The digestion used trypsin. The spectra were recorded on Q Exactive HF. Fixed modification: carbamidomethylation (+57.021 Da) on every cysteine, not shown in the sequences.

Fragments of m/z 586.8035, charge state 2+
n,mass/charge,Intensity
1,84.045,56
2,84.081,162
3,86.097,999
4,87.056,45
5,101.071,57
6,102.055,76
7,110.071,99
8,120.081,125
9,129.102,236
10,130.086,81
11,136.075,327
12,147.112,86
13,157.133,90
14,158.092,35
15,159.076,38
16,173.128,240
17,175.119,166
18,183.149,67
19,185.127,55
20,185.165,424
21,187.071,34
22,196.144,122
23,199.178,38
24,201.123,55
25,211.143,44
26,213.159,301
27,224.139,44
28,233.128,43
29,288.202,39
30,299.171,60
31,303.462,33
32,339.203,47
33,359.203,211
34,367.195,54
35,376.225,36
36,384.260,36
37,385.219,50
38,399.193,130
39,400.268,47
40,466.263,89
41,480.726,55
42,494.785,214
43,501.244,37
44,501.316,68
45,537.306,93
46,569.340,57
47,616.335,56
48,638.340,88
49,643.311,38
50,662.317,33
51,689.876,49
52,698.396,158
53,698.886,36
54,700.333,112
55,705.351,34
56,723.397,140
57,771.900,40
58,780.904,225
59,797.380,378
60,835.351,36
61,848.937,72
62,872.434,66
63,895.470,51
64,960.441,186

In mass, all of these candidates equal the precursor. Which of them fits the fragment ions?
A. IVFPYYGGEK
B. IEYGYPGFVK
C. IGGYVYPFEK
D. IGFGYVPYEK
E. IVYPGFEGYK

The answer is IVYPGFEGYK, option E. The b and y ion matches total 4 for A, 1 for B, 1 for C, 1 for D and 10 for E.

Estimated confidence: firm, 99%
Fragment matches: 147.112 -> y1 +K | 367.195 -> y3 +GY | 643.311 -> y5 +FE | 700.333 -> y6 +G | 797.380 -> y7 +P | 399.193 -> y7²⁺ | 960.441 -> y8 +Y | 480.726 -> y8²⁺ | 213.159 -> b2 +IV | 376.225 -> b3 +Y | 129.102 -> y1-H2O | 130.086 -> y1-NH3 | 185.165 -> a2 | 159.076 -> internal EG-CO | 187.071 -> internal EG | 84.045 -> imm E-H2O | 84.081 -> imm K-NH3 | 86.097 -> imm L/I | 102.055 -> imm E | 120.081 -> imm F | 136.075 -> imm Y